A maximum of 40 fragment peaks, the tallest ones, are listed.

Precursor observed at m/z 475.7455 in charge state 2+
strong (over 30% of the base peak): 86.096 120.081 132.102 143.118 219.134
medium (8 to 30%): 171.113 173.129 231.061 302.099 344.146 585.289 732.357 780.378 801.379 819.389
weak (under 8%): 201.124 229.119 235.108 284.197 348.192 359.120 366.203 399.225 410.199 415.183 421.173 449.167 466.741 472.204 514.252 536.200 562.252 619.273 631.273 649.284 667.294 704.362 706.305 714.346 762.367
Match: GLIDDAFSL (confident)
Modified residues: none
Calculated monoisotopic mass: 949.4757 Da
Precursor error: +0.8 ppm
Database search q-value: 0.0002
Protein match: Thyrotropin-releasing hormone-degrading ectoenzyme (TRHDE, Q9UKU6)
Protein positions: 764-772
Protein's organism: Homo sapiens
Order not fixed by the main ion series: G1-L2
Annotation:
86.096 imm L/I
120.081 imm F
132.102 y1+
143.118 a2+
171.113 b2+
201.124 y2-H2O+
219.134 y2+
229.119 internal ID
231.061 internal DD
235.108 internal FS
284.197 b3+
302.099 internal DDA
344.146 internal IDD
348.192 y3-H2O+
366.203 y3+
399.225 b4+
415.183 internal IDDA
421.173 internal DAFS
449.167 internal DDAF
466.741 parent-H2O++
514.252 b5+
585.289 b6+
649.284 y6-H2O+
667.294 y6+
704.362 a7+
714.346 b7-H2O+
732.357 b7+
762.367 y7-H2O+
780.378 y7+
801.379 b8-H2O+
819.389 b8+

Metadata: organism=Homo sapiens. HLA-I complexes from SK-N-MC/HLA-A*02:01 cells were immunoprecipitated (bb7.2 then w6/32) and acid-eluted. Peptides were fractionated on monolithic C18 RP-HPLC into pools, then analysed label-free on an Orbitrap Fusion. Experimental condition: run type: fraction series; strain: SK-N-MC expressing HLA-A*02:01; material: cells; health: Ewing sarcoma; treatment: interferon gamma; dose: 100 IU/mL; time: 24 h; extract: HLA class I peptides (bb7.2 immunoprecipitation); fraction: 4. Which protease was used? None; the peptides were measured undigested. The fragmentation method was HCD, and the measurements were made on Orbitrap Fusion.